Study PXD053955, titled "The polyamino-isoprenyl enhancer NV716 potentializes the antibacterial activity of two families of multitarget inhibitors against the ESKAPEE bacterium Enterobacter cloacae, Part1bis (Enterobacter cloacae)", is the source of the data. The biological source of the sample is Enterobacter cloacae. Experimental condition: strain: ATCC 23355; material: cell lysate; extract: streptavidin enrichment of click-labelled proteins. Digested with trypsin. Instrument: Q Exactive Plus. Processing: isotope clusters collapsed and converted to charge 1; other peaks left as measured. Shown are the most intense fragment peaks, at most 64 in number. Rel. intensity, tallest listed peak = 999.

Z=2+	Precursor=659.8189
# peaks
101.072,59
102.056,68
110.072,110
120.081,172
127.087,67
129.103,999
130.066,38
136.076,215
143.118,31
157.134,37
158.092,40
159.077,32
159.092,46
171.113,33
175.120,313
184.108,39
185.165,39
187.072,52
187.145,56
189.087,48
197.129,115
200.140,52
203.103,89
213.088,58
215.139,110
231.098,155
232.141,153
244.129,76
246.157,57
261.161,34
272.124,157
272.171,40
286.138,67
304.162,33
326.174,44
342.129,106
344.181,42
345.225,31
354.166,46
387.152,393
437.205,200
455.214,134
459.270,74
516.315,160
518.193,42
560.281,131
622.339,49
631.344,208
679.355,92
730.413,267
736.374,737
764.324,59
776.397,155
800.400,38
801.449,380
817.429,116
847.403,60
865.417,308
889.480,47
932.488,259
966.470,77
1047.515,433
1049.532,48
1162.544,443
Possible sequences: {"(cam)-VDDMAVDLVER": "80%"}
Precursor neutral mass: 1317.623 Da
Identified fragments: imm(E) at 102.056 | a1 at 129.103 | internal AV-CO at 143.118 | y1-NH3 at 158.092 | internal AV at 171.113 | y1 at 175.120 | a2 at 244.129 | b2 at 272.124 | internal AVD at 286.138 | y2 at 304.162 | b3 at 387.152 | y4 at 516.315 | b4 at 518.193 | y5 at 631.344 | y6 at 730.413 | y7 at 801.449 | y8 at 932.488 | y9 at 1047.515 | y10 at 1162.544